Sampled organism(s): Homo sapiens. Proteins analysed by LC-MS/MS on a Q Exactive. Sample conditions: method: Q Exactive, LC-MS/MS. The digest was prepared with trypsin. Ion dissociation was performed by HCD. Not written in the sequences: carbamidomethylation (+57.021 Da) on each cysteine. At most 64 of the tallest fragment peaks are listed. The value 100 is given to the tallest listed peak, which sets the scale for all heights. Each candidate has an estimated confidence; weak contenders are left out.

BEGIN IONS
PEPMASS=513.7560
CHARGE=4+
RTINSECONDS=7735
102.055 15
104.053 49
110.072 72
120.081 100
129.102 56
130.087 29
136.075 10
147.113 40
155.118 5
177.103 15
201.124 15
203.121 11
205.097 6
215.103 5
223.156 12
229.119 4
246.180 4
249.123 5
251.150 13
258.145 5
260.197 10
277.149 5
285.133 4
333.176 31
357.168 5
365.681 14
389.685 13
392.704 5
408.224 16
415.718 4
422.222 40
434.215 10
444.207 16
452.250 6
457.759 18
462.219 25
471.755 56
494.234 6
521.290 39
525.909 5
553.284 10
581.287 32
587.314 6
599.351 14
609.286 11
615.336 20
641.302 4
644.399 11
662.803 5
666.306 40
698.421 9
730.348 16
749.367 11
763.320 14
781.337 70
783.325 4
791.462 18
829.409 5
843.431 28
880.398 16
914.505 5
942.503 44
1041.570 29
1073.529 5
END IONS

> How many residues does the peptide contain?
The peptide is 18 residues long.

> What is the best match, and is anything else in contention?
{"KYSHVDLVVMVDGFEGEK": 0.90}

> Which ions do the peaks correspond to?
102.055 is imm. E, 104.053 is imm. M, 110.072 is imm. H, 120.081 is imm. F, 129.102 is y1-H2O, 130.087 is y1-NH3, 136.075 is imm. Y, 147.113 is y1, 177.103 is int GF-CO, 201.124 is int DL-CO, 205.097 is int GF, 215.103 is int VD, 229.119 is int DL, 258.145 is y2-H2O, 333.176 is y3, 357.168 is b6-NH3²⁺, 365.681 is b6²⁺, 422.222 is b7²⁺, 444.207 is y4-H2O, 462.219 is y4, 471.755 is b8²⁺, 521.290 is b9²⁺, 609.286 is y5, 666.306 is y6, 730.348 is b6, 763.320 is y7-H2O, 781.337 is y7, 843.431 is b7, 880.398 is y8, 914.505 is a8, 942.503 is b8, 1041.570 is b9

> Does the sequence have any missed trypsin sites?
1 skipped, after K1.

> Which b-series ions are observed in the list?
b6, b7, b8 and b9.

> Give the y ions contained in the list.
y1, y3, y4, y5, y6, y7 and y8.

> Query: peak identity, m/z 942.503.
The ion b8 gives the peak at m/z 942.503; it corresponds to the first 8 residues (KYSHVDLV), charge 1+.